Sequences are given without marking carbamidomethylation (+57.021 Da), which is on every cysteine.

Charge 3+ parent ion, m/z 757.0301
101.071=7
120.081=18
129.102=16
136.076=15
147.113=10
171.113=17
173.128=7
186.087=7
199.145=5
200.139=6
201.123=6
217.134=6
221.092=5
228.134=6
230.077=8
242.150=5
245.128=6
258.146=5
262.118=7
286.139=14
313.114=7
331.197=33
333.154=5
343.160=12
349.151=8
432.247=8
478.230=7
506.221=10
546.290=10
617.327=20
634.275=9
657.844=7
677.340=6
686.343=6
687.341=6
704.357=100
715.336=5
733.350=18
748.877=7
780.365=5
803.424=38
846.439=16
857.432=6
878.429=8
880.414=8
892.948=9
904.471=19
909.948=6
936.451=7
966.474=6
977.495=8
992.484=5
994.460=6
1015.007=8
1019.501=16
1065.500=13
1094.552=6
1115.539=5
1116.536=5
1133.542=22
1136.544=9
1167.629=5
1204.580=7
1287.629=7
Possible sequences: {"DGLGYQVFNAANDTVSANTPSK": 0.99}
PTMs: none; Precursor mass error: +1.2 ppm; Matched intensity: 78%; Bonds covered: 17 of 21; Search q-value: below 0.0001; Observed mass: 2268.068 Da
Peaks accounted for: 147.113: y1+, 331.197: y3+, 432.247: y4+, 546.290: y5+, 617.327: y6+, 704.357: y7+, 803.424: y8+, 904.471: y9+, 1019.501: y10+, 1133.542: y11+, 1204.580: y12+, 286.139: b3+, 343.160: b4+, 506.221: b5+, 733.350: b7+, 880.414: b8+, 994.460: b9+, 1065.500: b10+, 1136.544: b11+, 129.102: y1-H2O+, 686.343: y7-H2O+, 1115.539: y11-H2O+, 715.336: b7-H2O+, 258.146: a3+, 478.230: a5+, 966.474: a9+, 171.113: GL internal, 173.128: TV-CO internal, 186.087: NA internal, 200.139: QV-CO internal, 201.123: TV internal, 221.092: GY internal, 228.134: QV internal, 230.077: ND internal, 262.118: FN internal, 333.154: FNA internal, 349.151: GYQ internal, 101.071: immonium Q, 120.081: immonium F, 136.076: immonium Y, 1116.536: y11-H2O+ isotope

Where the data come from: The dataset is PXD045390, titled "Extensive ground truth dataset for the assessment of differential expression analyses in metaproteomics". Proteolysis was carried out with trypsin. Instrument: Orbitrap Exploris 480 (fragmentation by HCD).